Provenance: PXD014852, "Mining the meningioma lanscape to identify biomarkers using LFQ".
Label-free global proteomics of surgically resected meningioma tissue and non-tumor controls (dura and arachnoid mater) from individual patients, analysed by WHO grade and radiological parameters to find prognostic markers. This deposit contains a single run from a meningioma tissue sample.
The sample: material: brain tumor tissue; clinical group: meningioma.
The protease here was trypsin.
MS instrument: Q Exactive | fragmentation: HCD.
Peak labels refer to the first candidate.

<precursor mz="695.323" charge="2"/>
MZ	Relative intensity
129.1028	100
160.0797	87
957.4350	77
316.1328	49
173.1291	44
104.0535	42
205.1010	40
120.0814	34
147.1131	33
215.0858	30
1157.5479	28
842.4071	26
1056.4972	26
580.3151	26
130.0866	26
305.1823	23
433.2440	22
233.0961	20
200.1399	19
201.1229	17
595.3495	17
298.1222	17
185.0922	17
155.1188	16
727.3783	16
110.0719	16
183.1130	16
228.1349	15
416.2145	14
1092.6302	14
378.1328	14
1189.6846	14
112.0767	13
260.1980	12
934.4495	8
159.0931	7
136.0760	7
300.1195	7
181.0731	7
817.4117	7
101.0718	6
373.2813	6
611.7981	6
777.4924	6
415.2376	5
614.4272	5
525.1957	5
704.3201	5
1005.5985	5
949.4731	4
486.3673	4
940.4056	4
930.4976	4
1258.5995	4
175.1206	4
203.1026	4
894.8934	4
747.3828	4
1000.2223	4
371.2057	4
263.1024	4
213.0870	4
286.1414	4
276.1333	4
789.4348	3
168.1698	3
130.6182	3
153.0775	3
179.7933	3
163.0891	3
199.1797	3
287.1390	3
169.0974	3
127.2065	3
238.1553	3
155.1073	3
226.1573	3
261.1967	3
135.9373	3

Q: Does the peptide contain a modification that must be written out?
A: No modification to report.

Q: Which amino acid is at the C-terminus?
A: That is lysine (K).

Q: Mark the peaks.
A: 147.1131: y1; 305.1823: y3; 433.2440: y4; 580.3151: y5; 727.3783: y6; 842.4071: y7; 957.4350: y8; 1056.4972: y9; 1157.5479: y10; 1258.5995: y11; 233.0961: b2; 129.1028: y1-18; 130.0866: y1-17; 416.2145: y4-17; 940.4056: y8-17; 215.0858: b2-18; 316.1328: b3-18; 205.1010: a2; 173.1291: int(TV-28); 183.1130: int(TV-18); 185.0922: int(TT-18); 201.1229: int(TV); 203.1026: int(TT); 263.1024: int(DF); 276.1333: int(FQ); 378.1328: int(DDF); 525.1957: int(DDFF); 101.0718: immonium Q; 104.0535: immonium M; 120.0814: immonium F

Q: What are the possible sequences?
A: {"MTTVDDFFQGTK": "near certain, 99%"}

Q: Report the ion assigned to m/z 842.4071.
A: m/z 842.4071 is identified as y7, representing the last 7 residues (DFFQGTK), charge 1+.

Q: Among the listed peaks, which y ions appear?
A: y1, y3, y4, y5, y6, y7, y8, y9, y10 and y11.

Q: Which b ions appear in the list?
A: b2.

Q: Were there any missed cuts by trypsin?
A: The peptide contains none.